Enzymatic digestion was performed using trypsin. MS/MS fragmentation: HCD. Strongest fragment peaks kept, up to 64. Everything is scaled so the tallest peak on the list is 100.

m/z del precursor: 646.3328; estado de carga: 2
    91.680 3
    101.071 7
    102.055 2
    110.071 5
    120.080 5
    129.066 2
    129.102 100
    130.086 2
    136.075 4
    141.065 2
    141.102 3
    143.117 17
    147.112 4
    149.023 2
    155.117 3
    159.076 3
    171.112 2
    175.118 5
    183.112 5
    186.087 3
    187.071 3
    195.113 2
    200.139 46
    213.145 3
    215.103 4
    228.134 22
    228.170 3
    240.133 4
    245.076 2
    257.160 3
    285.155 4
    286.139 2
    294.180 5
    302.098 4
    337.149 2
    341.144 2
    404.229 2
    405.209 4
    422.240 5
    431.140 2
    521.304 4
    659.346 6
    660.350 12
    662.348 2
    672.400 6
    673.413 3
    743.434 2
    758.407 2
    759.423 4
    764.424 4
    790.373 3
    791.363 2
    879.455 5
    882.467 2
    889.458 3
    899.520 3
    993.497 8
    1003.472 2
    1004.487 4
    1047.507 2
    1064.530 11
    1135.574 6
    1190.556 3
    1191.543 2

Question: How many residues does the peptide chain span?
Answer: Length: 12 residues.

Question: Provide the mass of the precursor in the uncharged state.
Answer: 1290.651 Da, the result of (m/z minus 1.00728) times 2.

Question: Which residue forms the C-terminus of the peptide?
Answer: Lysine, i.e. K.

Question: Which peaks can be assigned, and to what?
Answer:
* 101.071 = immonium Q
* 120.080 = immonium F
* 129.066 = internal AG
* 129.102 = a1
* 130.086 = y1-NH3
* 147.112 = y1
* 186.087 = internal GQ
* 200.139 = a2
* 228.134 = b2
* 257.160 = a3
* 285.155 = b3
* 294.180 = y2
* 404.229 = y3-H2O
* 405.209 = y3-NH3
* 422.240 = y3
* 521.304 = y4
* 764.424 = y7
* 879.455 = y8
* 1047.507 = y10-NH3
* 1064.530 = y10
* 1135.574 = y11

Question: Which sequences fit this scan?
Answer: (cam)-VAGQDGSVVQFK
ID confidence: 90%

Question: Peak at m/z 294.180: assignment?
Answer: Assignment for m/z 294.180: y2, i.e. the last 2 residues (FK), charge 1+.